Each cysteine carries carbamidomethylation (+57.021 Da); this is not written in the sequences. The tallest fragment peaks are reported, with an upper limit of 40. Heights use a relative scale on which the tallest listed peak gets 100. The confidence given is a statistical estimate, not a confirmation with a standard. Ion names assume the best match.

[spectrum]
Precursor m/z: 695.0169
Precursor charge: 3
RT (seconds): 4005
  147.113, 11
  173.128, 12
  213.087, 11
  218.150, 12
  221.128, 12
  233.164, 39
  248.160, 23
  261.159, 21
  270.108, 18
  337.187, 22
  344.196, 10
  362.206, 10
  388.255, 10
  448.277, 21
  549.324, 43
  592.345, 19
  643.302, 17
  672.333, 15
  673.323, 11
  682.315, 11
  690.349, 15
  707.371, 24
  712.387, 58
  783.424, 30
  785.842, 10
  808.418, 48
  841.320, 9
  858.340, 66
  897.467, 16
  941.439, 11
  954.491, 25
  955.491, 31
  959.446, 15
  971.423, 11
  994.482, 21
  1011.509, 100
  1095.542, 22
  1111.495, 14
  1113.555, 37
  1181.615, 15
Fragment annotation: 147.113 [y1+ +K] | 248.160 [y2+ +T] | 448.277 [y4+ +SI] | 549.324 [y5+ +T] | 712.387 [y6+ +Y] | 783.424 [y7+ +A] | 897.467 [y8+ +N] | 954.491 [y9+ +G] | 1011.509 [y10+ +G] | 1181.615 [y12+ +GL] | 261.159 [b2+ +IF] | 362.206 [b3+ +T] | 690.349 [b6+ +VDN] | 959.446 [b9+ +PDG] | 994.482 [y10-NH3+] | 344.196 [b3-H2O+] | 672.333 [b6-H2O+] | 673.323 [b6-NH3+] | 941.439 [b9-H2O+] | 233.164 [a2+] | 213.087 [PD internal] | 270.108 [PDG internal]
Likeliest peptide: IFTVDNPDGLGGNAYTSITK - 99%
Modifications: none; Chemical formula: C92H143N23O32; Calculated mass: 2082.0269 Da; Precursor mass error: +0.9 ppm; Backbone bonds with an ion: 14 of 19; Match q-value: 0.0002; Protein's organism: Segatella baroniae
Another precursor seems to contribute: KLDNGDGCLGTFTDGFAVAK/3 at m/z 696.00, with 218.150 [y2+] | 388.255 [y4+] | 592.345 [y6+] | 643.302 [b6+] | 707.371 [y7+] | 808.418 [y8+] | 955.491 [y9+] | 1113.555 [y11+]

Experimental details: Derived from Segatella baroniae B14. Sample conditions: strain: B14; material: cells; medium: M2-B. Protein digestion was performed with trypsin. Acquisition details: instrument Q Exactive HF, fragmentation HCD.